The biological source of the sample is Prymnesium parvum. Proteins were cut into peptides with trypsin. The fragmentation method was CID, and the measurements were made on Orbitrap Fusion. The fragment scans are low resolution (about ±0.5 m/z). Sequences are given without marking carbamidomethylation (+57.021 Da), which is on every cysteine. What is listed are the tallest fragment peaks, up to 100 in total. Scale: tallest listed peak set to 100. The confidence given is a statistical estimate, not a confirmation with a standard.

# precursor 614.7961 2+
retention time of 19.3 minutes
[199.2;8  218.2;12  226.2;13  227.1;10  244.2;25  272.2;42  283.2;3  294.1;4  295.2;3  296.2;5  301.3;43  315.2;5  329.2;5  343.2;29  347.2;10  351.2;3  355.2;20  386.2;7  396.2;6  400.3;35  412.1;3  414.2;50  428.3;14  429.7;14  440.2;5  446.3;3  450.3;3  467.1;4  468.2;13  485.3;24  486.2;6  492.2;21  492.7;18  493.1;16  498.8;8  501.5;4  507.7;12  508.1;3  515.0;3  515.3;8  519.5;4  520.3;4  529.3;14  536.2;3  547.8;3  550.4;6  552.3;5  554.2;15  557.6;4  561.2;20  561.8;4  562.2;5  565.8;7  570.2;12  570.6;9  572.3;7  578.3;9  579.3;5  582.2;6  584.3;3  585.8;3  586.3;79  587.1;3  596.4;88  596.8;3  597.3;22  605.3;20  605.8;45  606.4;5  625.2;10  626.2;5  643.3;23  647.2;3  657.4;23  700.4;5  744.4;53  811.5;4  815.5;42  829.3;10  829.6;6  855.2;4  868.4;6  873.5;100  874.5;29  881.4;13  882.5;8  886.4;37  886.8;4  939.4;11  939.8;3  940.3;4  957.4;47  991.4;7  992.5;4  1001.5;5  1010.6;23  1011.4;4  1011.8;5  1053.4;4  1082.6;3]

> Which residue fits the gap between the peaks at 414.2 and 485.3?
Between the peaks lies a gap of 71.1, matching alanine (A), for which the residue mass is 71.0.

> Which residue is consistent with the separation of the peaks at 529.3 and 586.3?
Gap 57.0: glycine (G), residue mass 57.0.

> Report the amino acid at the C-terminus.
Arginine (R)

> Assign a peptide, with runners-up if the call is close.
  VDQAASAGEGAPR (prob. 99%)

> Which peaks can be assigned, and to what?
272.2	y2
400.3	y4
529.3	y5
586.3	y6
657.4	y7
329.2	y7^2
744.4	y8
815.5	y9
886.4	y10
507.7	y11^2
414.2	b4
485.3	b5
572.3	b6
643.3	b7
700.4	b8
829.3	b9
957.4	b11
396.2	b4-H2O
468.2	b5-NH3
554.2	b6-H2O
939.4	b11-H2O
315.2	a3
386.2	a4
343.2	b3 or y3
605.8	prec-H2O^2
486.2	b5 iso1

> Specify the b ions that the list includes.
b4, b5, b6, b7, b8, b9 and b11.

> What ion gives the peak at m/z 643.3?
The peak at m/z 643.3 is b7: the first 7 residues (VDQAASA), charge 1+.